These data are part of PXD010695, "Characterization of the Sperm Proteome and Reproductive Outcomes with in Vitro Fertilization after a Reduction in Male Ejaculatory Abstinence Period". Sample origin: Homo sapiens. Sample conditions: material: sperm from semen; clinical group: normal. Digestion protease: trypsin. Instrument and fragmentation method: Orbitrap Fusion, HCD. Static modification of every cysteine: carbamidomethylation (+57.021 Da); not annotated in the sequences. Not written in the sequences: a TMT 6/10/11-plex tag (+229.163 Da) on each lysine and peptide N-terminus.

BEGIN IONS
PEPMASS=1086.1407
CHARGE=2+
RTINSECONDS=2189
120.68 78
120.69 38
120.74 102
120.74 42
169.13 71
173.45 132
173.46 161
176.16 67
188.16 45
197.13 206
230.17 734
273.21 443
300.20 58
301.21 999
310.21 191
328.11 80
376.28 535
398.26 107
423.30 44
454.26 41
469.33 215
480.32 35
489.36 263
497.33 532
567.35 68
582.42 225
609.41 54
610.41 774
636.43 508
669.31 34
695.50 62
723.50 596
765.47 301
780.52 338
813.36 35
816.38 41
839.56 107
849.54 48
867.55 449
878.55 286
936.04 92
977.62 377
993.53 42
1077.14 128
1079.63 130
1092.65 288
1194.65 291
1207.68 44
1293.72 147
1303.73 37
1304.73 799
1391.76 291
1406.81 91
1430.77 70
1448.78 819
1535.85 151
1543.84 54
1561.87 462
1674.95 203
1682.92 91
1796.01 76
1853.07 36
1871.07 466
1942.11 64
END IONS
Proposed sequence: APVILGSPDDVLEFLK
Certainty: 99%
Mods: only the fixed ones
Chemical formula: C96[13C]8H169N19[15N]2O28
Calculated monoisotopic mass: 2170.2655 Da
Precursor error: +0.6 ppm
Source protein: Fructose-1,6-bisphosphatase 1 (FBP1, P09467)
Residues: 315-330
Neutral mass: 2170.267 Da
Stretches of unproven order: none
Matched peaks: {"169.13": "int(PV-CO)", "197.13": "int(PV)", "230.17": "intact tag", "273.21": "a1", "301.21": "b1", "310.21": "int(PVI)", "328.11": "int(PDD)", "376.28": "y1", "398.26": "b2", "423.30": "int(PVIL)", "469.33": "a3", "480.32": "int(PVILG)", "489.36": "y2", "497.33": "b3", "567.35": "int(PVILGS)", "582.42": "a4", "610.41": "b4", "636.43": "y3", "669.31": "int(PDDVLE)", "695.50": "a5", "723.50": "b5", "765.47": "y4", "780.52": "b6", "839.56": "a7", "849.54": "b7-H2O", "867.55": "b7", "878.55": "y5", "936.04": "y15^2+", "977.62": "y6", "1077.14": "precursor-H2O^2+", "1079.63": "b9", "1092.65": "y7", "1194.65": "b10", "1207.68": "y8", "1293.72": "b11", "1304.73": "y9", "1391.76": "y10", "1406.81": "b12", "1430.77": "y11-H2O", "1448.78": "y11", "1535.85": "b13", "1543.84": "y12-H2O", "1561.87": "y12", "1674.95": "y13", "1682.92": "b14", "1796.01": "b15", "1853.07": "y15-H2O", "1871.07": "y15"}